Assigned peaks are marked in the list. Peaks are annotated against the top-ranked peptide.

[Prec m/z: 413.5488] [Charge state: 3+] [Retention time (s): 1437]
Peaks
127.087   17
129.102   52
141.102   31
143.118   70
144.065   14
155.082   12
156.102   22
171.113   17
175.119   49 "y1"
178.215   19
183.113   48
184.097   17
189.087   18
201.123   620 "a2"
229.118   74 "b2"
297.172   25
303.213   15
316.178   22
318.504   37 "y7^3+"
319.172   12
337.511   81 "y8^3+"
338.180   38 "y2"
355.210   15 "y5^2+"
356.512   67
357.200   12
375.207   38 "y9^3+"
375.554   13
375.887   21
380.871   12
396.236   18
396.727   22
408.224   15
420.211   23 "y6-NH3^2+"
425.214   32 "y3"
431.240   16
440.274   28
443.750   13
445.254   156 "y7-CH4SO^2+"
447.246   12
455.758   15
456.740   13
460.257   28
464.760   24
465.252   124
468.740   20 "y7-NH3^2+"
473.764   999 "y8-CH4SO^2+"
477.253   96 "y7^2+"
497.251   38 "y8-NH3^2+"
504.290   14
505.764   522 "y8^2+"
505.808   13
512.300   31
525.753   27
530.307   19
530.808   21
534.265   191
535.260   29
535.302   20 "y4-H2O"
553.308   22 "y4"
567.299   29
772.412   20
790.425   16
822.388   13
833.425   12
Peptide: DLGPM(+15.99)RKSYR, probability 99%
Modifications: oxidation on M5; Elemental formula: C52H87N17O16S; Monoisotopic mass: 1237.6237 Da; Share of listed intensity explained: 69%; Observed mass: 1237.625 Da; Residues the ladder does not order: P4-M5

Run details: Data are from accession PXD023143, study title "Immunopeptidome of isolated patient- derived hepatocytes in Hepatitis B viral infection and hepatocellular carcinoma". Material from Homo sapiens was analysed. Recorded for this sample: extract: HLA-I bound peptides (immunoprecipitation). Protease digestion: not performed. Note that the data were acquired on Orbitrap Fusion Lumos with HCD fragmentation.